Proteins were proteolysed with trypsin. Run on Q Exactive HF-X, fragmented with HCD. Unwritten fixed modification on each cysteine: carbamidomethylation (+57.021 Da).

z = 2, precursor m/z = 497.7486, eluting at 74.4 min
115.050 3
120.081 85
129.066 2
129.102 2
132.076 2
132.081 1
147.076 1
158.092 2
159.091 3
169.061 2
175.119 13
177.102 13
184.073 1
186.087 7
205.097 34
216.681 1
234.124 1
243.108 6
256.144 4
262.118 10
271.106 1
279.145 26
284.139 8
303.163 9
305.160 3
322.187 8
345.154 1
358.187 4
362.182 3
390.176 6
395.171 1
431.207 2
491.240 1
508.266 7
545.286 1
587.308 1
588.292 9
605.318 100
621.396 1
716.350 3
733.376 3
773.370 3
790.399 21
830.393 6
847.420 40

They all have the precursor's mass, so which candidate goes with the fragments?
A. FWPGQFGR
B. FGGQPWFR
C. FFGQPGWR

B, i.e. FGGQPWFR.

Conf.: secure
Fragment assignments: 115.050 (int. GG), 120.081 (immonium F), 158.092 (y(1)-NH3), 159.091 (immonium W), 175.119 (y(1)), 177.102 (a(2)), 186.087 (int. GQ), 205.097 (b(2)), 234.124 (a(3)), 243.108 (int. GGQ), 256.144 (int. PW-CO), 262.118 (b(3)), 284.139 (int. PW), 303.163 (y(4)++), 305.160 (y(2)-NH3), 322.187 (y(2)), 362.182 (a(4)), 390.176 (b(4)), 431.207 (int. PWF), 491.240 (y(3)-NH3), 508.266 (y(3)), 587.308 (y(4)-H2O), 588.292 (y(4)-NH3), 605.318 (y(4)), 716.350 (y(5)-NH3), 733.376 (y(5)), 773.370 (y(6)-NH3), 790.399 (y(6)), 830.393 (y(7)-NH3), 847.420 (y(7))